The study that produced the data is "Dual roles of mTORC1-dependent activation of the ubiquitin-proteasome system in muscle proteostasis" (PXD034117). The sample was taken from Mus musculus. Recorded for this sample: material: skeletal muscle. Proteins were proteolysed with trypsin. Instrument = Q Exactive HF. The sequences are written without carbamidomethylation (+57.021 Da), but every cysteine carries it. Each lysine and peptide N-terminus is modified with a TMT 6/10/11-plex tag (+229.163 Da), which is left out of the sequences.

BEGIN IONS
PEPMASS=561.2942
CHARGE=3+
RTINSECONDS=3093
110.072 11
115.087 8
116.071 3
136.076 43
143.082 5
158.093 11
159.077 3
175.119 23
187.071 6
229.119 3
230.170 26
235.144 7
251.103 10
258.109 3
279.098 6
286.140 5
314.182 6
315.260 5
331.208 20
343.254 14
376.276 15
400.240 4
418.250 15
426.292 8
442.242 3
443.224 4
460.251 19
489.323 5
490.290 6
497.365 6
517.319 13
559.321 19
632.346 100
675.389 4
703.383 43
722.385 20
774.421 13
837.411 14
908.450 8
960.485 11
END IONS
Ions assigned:
175.119	y1 +R
331.208	y3 +GV
460.251	y4 +E
559.321	y5 +V
722.385	y6 +Y
837.411	y7 +D
908.450	y8 +A
418.250	b2 +TS
517.319	b3 +V
632.346	b4 +D
703.383	b5 +A
774.421	b6 +A
960.485	b8 +AD
158.093	y1-NH3
314.182	y3-NH3
442.242	y4-H2O
443.224	y4-NH3
400.240	b2-H2O
489.323	a3
675.389	a5
115.087	internal AA-CO
143.082	internal AA
159.077	internal DA-CO
187.071	internal DA
229.119	internal VE
251.103	internal DY-CO
258.109	internal DAA
279.098	internal DY
286.140	internal VDA
136.076	immonium Y
230.170	intact tag
Assignment: TSVDAAADYVEGVR [0.99]
Calculated mass: 1680.8522 Da; Share of listed intensity explained: 86%; Cleavages seen: 11 of 13; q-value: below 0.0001; Measured neutral mass: 1680.861 Da